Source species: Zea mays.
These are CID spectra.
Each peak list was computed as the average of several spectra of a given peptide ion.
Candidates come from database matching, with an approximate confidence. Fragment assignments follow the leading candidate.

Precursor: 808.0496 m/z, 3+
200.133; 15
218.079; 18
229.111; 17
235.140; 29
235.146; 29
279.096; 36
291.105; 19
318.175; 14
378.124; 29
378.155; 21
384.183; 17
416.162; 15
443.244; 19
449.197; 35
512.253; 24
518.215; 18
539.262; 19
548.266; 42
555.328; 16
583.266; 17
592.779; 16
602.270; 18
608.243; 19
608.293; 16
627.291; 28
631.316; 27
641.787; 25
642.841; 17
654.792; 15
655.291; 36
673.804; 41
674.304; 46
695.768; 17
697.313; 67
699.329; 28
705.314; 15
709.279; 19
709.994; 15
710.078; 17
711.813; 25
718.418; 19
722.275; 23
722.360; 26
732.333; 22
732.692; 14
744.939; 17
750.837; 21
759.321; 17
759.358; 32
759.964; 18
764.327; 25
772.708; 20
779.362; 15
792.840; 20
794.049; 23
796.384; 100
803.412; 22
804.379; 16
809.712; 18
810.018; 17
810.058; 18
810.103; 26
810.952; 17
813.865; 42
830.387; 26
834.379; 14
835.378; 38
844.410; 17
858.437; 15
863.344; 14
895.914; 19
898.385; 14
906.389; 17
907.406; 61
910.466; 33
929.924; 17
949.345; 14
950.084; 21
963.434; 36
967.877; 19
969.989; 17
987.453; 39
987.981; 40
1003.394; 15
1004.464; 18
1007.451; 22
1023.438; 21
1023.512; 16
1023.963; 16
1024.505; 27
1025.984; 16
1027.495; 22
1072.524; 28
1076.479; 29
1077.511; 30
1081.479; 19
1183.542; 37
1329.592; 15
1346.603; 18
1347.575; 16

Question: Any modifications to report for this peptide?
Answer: Yes, carbamidomethylation on C13 and acetylation on K22.

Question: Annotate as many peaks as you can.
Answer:
235.15,a2+
378.16,b3+
449.20,b4+
512.25,y9++
548.27,b5+
583.27,y5+
673.80,y11++
674.30,y11++ isotope
697.31,y6+
764.33,b7+
779.36,y7-NH3+
796.38,y7+
835.38,b8+
906.39,b9+
963.43,b10+
987.45,y18++
1023.51,y9+
1076.48,b11+
1183.54,y10+
1329.59,y11-NH3+
1346.60,y11+

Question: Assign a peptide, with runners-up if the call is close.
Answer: {"VYDAVSEAAGIYC(cam)NLVNEHGAK(ac)": "very high, 99%"}

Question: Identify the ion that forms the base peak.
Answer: Ion: y7+. m/z: 796.384. Corresponds to the last 7 residues (VNEHGAK), charge 1+.

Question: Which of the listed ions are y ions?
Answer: y5, y6, y7, y9, y10, y11 and y18.

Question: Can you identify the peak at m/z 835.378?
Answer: The identity of the m/z 835.378 peak is b8+: the first 8 residues (VYDAVSEA), charge 1+.